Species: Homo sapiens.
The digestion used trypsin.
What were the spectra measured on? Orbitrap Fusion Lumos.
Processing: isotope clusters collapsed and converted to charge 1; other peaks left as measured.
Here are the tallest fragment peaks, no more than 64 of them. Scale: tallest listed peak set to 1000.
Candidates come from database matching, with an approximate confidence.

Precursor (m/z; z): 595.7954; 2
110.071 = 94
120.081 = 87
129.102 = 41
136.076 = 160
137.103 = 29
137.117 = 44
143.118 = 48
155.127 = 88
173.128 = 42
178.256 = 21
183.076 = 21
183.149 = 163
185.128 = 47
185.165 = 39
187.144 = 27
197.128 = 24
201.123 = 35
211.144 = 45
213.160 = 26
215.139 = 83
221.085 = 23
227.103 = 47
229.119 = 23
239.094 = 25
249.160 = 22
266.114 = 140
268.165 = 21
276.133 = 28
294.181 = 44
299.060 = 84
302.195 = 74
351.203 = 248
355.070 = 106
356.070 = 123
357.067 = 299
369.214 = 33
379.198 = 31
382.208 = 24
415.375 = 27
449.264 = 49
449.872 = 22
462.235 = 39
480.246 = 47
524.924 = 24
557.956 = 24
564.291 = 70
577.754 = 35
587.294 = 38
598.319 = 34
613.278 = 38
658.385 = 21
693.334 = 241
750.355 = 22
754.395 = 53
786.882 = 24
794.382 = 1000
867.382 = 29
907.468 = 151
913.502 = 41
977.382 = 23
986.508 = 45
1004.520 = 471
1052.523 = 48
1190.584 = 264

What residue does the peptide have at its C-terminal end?
Lysine (K)

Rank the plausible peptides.
EGPITEDFFK[+8.0142] (very strong)

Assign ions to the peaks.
{"794.382": "y6+", "1004.520": "y8+", "1190.584": "parent+", "693.334": "y5+", "183.149": "internal PI-CO", "907.468": "y7+", "266.114": "b3-H2O+", "155.127": "y1+", "120.081": "Imm-F", "215.139": "internal IT", "302.195": "y2+", "564.291": "y4+", "449.264": "y3+", "480.246": "b5-H2O+", "211.144": "internal PI", "986.508": "y8-H2O+", "137.117": "y1-H2O+", "369.214": "internal GPIT", "379.198": "b4-H2O+", "187.144": "internal IT-CO", "197.128": "internal IT-H2O", "268.165": "internal GPI"}

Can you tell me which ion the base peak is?
Peak at m/z 794.382, assigned y6+: the last 6 residues (TEDFFK), charge 1+.

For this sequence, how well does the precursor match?
Calc. m/z 595.7946, error +1.3 ppm.